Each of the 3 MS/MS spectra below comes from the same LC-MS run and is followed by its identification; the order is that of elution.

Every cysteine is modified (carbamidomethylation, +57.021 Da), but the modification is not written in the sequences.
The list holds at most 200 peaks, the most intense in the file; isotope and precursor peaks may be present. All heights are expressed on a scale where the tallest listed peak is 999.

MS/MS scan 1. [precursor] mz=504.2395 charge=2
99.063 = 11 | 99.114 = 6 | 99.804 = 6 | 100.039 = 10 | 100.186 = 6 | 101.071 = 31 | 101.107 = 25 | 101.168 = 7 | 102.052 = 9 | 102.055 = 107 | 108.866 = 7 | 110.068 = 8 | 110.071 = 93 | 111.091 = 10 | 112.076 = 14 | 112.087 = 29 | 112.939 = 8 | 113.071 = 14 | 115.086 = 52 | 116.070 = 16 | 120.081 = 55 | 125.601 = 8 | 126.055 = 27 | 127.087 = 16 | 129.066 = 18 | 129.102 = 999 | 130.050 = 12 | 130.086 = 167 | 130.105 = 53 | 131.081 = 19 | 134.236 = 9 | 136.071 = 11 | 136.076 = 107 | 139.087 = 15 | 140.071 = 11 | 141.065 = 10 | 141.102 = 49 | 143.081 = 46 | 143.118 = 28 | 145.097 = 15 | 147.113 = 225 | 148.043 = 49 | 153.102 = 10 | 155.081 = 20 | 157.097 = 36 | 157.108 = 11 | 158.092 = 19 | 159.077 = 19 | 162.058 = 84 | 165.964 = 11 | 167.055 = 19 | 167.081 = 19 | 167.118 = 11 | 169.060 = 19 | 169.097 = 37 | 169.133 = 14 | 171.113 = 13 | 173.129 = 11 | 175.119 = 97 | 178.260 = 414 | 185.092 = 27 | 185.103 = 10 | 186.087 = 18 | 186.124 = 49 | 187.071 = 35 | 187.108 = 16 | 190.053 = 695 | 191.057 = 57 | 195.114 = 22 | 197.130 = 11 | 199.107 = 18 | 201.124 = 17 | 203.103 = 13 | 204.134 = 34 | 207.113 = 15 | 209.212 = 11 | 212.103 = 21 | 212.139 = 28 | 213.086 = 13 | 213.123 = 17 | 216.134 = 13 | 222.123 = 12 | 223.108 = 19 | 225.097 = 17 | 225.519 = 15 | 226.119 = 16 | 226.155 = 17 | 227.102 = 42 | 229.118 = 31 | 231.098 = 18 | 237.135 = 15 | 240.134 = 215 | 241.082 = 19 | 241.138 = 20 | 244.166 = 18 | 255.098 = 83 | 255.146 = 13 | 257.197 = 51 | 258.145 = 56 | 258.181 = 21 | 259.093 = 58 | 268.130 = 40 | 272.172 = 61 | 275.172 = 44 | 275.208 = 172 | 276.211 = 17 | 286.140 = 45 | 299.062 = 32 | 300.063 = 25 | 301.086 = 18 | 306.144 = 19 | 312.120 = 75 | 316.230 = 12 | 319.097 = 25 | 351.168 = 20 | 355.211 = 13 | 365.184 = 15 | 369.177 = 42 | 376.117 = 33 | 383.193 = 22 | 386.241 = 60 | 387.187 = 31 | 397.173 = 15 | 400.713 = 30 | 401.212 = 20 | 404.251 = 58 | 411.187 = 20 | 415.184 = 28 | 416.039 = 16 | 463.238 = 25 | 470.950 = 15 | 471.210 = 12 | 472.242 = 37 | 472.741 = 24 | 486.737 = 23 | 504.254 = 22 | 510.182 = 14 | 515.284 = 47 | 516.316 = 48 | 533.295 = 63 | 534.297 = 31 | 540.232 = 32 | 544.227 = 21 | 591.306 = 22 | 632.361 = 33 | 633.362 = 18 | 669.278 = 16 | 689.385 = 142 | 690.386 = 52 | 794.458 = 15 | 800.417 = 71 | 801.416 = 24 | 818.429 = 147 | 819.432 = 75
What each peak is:
129.102,y_1-H2O
190.053,b_1
147.113,y_1
275.208,y_2
130.086,y_1-NH3
818.429,y_7
689.385,y_6
102.055,imm E
162.058,a_1
255.098,b_2-CH4SO
819.432,y_7 isotope
312.120,b_3-CH4SO
800.417,y_7-H2O
533.295,y_4
386.241,y_3-H2O
404.251,y_3
191.057,b_1 isotope
258.145,y_4-H2O++
130.105,y_1-H2O isotope
690.386,y_6 isotope
257.197,y_2-H2O
515.284,y_4-H2O
286.140,int EGV
369.177,int EEK-H2O
268.130,int EGV-H2O
472.242,prec-CH4SO++
632.361,y_5
376.117,b_3
540.232,b_5-CH4SO
387.187,int EEK
534.297,y_4 isotope
400.713,y_7-H2O++
415.184,int EGVE
319.097,b_2
101.107,imm K
801.416,y_7-H2O isotope
472.741,prec-CH4SO++ isotope
258.181,y_2-NH3
411.187,b_4-CH4SO
401.212,y_7-H2O++ isotope
633.362,y_5 isotope
301.086,b_2-H2O
276.211,y_2 isotope
669.278,b_6-CH4SO
Call: [Acetyl]-M[Oxidation]EGVEEKK
Assignment confidence: confident
Other possibilities: none close
Observed mass: 1006.464 Da

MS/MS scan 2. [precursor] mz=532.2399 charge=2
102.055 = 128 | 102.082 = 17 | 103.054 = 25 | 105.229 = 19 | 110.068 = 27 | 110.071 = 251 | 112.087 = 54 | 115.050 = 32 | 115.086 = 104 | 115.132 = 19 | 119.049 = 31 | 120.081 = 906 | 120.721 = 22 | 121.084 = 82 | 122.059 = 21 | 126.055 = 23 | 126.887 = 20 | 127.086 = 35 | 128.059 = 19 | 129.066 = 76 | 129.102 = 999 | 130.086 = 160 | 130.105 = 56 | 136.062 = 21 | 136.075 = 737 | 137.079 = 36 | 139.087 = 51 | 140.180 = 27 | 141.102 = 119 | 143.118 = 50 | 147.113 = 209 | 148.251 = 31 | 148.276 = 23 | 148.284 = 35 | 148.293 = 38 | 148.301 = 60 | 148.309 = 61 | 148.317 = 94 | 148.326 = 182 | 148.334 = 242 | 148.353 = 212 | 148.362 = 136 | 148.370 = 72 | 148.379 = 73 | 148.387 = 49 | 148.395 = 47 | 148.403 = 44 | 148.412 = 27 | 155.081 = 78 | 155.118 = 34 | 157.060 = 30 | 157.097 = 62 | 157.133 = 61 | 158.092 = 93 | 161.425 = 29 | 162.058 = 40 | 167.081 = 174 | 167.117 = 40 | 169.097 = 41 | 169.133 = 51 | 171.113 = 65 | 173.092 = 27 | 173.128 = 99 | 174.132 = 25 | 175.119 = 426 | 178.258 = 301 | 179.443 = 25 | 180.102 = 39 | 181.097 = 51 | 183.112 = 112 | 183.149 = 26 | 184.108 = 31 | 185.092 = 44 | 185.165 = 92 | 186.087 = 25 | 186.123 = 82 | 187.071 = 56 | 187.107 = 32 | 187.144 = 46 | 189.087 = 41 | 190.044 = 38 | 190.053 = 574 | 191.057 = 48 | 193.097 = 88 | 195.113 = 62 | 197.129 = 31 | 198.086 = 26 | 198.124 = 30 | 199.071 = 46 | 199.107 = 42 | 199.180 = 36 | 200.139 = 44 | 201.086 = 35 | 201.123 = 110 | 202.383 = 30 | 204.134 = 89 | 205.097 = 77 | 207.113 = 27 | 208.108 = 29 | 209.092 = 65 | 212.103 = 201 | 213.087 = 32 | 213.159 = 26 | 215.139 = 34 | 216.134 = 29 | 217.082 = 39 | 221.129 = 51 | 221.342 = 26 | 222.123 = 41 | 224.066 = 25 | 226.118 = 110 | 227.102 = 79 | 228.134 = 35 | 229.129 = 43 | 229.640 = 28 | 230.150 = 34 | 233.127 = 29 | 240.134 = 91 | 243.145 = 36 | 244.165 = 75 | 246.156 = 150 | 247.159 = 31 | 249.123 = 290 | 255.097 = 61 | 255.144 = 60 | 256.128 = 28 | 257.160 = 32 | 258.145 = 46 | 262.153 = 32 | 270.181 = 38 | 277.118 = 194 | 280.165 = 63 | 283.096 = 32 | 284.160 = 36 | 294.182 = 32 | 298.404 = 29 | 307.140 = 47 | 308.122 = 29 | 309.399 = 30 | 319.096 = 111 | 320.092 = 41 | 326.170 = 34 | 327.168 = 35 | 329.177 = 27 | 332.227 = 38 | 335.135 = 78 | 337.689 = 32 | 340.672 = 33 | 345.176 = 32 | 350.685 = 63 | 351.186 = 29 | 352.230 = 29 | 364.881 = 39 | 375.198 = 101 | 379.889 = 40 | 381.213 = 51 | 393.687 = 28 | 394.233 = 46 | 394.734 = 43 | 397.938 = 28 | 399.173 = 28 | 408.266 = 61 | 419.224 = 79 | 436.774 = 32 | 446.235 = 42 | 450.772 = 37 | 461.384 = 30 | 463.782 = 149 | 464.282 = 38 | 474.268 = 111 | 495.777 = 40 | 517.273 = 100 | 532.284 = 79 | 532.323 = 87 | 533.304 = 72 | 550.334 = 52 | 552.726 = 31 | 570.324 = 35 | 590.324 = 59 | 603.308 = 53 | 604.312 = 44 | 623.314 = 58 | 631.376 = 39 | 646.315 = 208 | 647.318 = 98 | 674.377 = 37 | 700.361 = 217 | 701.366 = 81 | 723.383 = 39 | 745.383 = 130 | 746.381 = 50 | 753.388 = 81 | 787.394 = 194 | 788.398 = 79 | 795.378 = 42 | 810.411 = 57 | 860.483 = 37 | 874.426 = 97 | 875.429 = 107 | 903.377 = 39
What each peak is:
190.053,b_1
175.119,y_1
646.315,y_6
246.156,y_2
745.383,y_7
102.055,imm E
319.096,b_2
875.429,y_8 isotope
375.198,y_3
517.273,y_5
647.318,y_6 isotope
874.426,y_8
158.092,y_1-NH3
255.097,b_2-CH4SO
112.087,imm R-NH3
746.381,y_7 isotope
191.057,b_1 isotope
229.129,y_2-NH3
446.235,y_4
162.058,a_1
247.159,y_2 isotope
Call: [Acetyl]-M[Oxidation]EVEAAEAR
Assignment confidence: confident
Other possibilities: none close
Observed mass: 1062.465 Da
Another precursor seems to contribute: FESPEVAER, 2+, precursor 532.26. Ions: b_2 277.118, y_4 474.268, y_5 603.308, y_6 700.361, y_7 787.394

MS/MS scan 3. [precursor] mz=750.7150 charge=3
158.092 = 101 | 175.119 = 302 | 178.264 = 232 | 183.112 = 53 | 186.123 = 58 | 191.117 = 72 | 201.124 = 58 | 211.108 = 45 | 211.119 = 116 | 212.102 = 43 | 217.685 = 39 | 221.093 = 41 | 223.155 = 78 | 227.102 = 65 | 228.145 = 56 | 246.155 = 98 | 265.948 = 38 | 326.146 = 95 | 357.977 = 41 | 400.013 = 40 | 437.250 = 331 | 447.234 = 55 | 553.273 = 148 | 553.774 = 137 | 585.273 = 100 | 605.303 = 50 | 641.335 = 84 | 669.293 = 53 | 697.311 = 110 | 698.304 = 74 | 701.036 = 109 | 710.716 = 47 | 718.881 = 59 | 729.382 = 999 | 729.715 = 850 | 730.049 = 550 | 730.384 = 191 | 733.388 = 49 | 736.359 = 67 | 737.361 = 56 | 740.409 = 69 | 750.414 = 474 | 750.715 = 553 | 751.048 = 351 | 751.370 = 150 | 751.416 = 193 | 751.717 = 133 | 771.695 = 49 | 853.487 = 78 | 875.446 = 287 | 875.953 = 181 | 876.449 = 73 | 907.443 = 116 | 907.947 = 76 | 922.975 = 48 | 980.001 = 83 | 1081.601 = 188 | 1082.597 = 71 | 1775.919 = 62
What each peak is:
729.382,prec-CH4SO+++
729.715,prec-CH4SO+++ isotope
750.715,prec+++
730.049,prec-CH4SO+++ 2nd isotope
751.048,prec+++ isotope
437.250,y_3
175.119,y_1
875.446,y_7-H2O
730.384,prec-CH4SO+++ 3rd isotope
1081.601,b_10
553.273,b_5-NH3
211.119,b_2-NH3
907.443,b_16++
158.092,y_1-NH3
585.273,y_9++
326.146,b_3-NH3
641.335,b_6
853.487,b_8
907.947,b_16++ isotope
876.449,y_7-H2O isotope
1082.597,b_10 isotope
740.409,b_7
228.145,b_2
447.234,y_7++
Call: ARDINAVLIDM[Oxidation]ERQGDVYR
Assignment confidence: fairly confident
Other possibilities: none close
Observed mass: 2249.123 Da

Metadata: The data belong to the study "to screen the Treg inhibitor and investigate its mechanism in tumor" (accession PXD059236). The sample was obtained from Homo sapiens. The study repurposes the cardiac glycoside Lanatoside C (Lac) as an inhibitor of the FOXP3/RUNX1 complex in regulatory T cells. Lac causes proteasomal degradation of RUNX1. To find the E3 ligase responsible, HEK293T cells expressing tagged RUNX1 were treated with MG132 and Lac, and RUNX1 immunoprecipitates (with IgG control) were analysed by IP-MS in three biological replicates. 293T-RUNX1-Clu-Myc cells pretreated with MG132 (5 µM, 1 h), then Lac for 6 h; anti-RUNX1 or IgG immunoprecipitation, SDS-PAGE with silver staining, gel strips cut into 2 mm slices, in-gel digestion; Orbitrap Fusion Lumos LC-MS/MS. Sample details: strain: HEK293T expressing RUNX1-Clu-Myc; genotype: overexpression of RUNX1-Clu-Myc; treatment: MG132 then Lanatoside C; dose: MG132 5 µM; time: MG132 1 h, then Lanatoside C 6 h. Protease for the digest: trypsin. Run on Orbitrap Fusion Lumos, fragmented with HCD.